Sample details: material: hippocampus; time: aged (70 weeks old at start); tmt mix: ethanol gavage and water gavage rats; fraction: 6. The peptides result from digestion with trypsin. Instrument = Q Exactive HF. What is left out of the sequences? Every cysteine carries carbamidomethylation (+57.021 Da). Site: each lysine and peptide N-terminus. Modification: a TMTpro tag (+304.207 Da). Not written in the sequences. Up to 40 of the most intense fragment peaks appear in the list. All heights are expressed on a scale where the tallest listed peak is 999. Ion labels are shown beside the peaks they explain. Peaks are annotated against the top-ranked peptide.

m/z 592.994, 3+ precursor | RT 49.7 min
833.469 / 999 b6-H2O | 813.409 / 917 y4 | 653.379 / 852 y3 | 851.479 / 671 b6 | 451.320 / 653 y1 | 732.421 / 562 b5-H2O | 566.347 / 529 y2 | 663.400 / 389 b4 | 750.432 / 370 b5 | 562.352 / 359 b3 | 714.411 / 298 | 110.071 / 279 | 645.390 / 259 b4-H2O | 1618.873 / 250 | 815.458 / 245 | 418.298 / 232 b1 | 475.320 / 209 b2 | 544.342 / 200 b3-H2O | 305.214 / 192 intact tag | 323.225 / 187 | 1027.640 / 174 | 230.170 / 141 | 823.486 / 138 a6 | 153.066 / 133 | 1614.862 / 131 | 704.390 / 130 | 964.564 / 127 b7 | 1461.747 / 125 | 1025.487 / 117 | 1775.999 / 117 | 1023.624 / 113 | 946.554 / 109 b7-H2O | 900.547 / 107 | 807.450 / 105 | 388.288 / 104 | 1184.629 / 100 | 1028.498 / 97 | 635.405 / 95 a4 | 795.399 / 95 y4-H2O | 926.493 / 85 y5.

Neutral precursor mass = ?
Take the m/z, subtract 1.00728, multiply what remains by 3, and you get 1775.960 Da.

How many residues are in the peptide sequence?
A total of 11 residues.

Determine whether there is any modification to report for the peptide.
No, none to report.

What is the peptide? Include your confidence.
LGSTSTICSDK (secure, 99%)

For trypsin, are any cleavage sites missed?
Zero.